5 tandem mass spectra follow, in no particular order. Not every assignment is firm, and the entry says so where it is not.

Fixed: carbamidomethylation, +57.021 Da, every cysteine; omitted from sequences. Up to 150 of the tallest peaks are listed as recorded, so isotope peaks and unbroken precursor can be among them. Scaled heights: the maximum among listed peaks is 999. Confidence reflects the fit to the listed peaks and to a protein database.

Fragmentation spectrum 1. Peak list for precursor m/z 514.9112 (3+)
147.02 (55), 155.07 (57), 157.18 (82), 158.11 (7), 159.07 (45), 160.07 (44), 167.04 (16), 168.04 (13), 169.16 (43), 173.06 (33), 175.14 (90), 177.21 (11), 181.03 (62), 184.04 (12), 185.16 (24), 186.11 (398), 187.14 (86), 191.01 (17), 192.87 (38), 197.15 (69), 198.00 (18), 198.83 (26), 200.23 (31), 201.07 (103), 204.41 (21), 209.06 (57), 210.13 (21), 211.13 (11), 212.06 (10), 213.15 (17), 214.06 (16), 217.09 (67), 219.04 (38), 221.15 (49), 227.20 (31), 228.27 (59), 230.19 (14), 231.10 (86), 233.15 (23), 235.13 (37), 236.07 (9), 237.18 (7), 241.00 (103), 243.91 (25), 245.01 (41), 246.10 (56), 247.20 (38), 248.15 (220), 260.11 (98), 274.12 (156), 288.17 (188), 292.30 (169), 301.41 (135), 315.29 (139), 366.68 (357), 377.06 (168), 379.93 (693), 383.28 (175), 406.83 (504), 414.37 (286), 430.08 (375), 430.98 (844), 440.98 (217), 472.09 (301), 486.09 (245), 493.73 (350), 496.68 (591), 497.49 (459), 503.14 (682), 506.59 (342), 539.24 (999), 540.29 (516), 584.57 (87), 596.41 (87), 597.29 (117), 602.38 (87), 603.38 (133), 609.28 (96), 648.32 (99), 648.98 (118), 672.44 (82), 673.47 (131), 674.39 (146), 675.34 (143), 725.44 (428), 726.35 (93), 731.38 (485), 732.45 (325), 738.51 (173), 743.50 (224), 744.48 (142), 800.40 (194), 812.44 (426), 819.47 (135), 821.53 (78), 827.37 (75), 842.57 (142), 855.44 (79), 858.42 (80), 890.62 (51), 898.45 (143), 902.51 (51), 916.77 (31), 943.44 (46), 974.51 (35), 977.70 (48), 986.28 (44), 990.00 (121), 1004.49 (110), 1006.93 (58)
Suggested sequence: unassigned

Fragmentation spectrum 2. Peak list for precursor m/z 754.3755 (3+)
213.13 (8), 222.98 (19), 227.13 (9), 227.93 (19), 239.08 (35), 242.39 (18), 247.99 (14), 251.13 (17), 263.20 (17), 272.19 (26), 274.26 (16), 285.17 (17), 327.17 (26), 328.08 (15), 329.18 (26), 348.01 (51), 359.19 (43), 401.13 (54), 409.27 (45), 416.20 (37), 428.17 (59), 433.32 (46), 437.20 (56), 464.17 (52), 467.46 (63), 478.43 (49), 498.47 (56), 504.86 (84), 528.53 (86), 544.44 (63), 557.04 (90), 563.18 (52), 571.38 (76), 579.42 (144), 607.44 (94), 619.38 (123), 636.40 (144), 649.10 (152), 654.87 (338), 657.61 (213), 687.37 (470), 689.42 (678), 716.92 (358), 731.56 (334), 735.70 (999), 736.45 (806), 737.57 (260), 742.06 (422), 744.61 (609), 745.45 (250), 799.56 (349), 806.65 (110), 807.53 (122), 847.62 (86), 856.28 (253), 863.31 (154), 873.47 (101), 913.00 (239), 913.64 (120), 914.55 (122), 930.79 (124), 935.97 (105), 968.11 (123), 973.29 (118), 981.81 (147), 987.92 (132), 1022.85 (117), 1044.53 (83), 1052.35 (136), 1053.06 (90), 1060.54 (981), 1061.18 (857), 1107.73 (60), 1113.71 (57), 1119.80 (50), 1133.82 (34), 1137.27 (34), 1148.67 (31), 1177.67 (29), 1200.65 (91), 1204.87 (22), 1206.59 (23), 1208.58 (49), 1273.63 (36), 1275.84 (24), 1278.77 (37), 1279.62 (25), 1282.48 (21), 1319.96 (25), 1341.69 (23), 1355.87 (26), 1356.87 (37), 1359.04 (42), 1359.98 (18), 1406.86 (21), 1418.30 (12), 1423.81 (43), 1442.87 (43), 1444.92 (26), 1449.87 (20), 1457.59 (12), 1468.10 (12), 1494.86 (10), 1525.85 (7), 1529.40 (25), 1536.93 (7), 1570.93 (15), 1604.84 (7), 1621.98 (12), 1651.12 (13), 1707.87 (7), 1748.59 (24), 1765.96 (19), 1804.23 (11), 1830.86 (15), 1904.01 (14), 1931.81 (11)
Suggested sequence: unidentified

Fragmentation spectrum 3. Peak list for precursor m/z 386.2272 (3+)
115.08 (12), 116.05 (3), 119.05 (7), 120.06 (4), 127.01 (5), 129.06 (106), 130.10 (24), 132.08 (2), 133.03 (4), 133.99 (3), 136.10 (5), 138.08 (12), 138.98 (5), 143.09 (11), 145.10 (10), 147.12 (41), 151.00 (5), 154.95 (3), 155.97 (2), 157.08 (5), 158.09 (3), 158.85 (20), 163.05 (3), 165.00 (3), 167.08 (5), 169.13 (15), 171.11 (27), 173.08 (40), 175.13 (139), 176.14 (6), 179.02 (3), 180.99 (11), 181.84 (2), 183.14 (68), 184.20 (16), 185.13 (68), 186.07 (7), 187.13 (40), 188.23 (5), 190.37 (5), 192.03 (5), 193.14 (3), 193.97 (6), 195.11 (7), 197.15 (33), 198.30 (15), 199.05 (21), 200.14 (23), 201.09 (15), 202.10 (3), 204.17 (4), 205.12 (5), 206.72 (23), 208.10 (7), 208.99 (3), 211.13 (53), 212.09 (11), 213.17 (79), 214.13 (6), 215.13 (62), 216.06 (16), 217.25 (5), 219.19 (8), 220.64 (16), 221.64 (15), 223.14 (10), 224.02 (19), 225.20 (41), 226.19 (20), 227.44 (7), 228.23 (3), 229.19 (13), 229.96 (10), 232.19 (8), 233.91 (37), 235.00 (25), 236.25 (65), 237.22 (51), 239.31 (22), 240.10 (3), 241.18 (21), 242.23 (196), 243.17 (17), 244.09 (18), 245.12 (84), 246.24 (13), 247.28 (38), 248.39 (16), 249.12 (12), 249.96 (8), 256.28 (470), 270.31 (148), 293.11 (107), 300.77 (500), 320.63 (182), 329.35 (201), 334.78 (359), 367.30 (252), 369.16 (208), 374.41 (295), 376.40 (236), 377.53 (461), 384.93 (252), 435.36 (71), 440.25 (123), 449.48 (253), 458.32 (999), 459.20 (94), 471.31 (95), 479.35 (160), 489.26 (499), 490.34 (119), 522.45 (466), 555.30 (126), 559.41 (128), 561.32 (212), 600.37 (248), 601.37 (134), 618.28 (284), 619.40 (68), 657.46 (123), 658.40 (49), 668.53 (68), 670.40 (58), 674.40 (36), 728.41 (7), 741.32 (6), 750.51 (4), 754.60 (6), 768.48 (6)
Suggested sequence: LKTPVENSLR
Reliability: good, 85%
Error: -1.2 ppm
Bond coverage: 7 of 9
Identified fragments: 458.32: y8^2, 300.77: y5-H2O^2, 489.26: y4, 522.45: y9^2, 334.78: b6^2, 618.28: y5, 449.48: y8-H2O^2, 242.23: b2, 270.31: b5^2, 175.13: y1, 440.25: b4, 490.34: y4+i, 471.31: y4-H2O, 245.12: y4^2, 435.36: b8^2, 619.40: y5+i, 668.53: b6, 225.20: b2-NH3

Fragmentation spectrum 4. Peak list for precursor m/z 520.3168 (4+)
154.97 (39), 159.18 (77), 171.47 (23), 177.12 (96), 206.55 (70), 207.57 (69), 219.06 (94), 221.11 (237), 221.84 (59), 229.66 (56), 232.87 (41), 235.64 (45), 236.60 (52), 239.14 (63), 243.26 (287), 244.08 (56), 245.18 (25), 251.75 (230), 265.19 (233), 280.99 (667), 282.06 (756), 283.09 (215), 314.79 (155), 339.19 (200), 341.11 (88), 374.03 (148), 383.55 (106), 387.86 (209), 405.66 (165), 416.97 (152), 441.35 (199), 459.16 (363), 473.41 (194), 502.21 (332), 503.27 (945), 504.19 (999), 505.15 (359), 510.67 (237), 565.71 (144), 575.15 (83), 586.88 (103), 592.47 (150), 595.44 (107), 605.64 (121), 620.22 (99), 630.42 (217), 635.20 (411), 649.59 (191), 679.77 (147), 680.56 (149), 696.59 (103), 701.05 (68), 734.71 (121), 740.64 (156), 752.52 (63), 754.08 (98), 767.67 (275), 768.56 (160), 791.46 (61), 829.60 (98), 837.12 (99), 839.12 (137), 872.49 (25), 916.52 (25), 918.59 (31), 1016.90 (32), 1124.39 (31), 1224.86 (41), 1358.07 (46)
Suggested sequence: not identified

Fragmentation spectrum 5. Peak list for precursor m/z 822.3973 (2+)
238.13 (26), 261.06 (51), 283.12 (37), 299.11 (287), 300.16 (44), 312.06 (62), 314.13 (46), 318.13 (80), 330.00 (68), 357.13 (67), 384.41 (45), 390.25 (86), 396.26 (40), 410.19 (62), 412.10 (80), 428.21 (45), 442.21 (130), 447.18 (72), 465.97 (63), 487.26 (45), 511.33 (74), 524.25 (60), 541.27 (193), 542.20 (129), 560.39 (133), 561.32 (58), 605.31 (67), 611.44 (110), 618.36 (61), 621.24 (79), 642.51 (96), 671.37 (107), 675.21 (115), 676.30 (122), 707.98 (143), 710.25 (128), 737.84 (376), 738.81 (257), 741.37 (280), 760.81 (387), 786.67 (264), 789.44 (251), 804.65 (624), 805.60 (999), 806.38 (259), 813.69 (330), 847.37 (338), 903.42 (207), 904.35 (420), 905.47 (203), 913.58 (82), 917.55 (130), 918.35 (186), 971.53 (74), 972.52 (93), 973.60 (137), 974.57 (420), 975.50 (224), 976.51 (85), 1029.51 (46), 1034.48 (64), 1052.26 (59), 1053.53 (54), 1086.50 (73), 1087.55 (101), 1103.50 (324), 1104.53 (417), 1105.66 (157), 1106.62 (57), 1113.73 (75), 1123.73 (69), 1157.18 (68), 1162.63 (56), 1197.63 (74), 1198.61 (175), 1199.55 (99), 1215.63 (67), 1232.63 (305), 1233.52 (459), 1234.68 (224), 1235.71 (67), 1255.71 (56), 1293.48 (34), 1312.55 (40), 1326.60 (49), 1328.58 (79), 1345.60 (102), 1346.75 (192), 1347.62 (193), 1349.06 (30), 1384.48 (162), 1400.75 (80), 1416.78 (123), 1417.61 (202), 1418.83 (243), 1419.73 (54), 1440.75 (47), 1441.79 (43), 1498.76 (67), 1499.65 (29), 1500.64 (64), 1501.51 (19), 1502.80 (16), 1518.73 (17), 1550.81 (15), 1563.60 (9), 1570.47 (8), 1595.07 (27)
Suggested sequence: unassigned

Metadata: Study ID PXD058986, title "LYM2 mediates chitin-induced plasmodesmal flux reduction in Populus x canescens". Derived from Populus tremula x Populus alba. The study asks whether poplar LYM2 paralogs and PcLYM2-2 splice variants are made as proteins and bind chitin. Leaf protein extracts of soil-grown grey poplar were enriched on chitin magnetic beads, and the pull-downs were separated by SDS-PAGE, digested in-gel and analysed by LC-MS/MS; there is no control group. Enzyme used for proteolysis: trypsin. Measured on LTQ Orbitrap Velos. Fragment masses are of low resolution, good to about 0.5 m/z.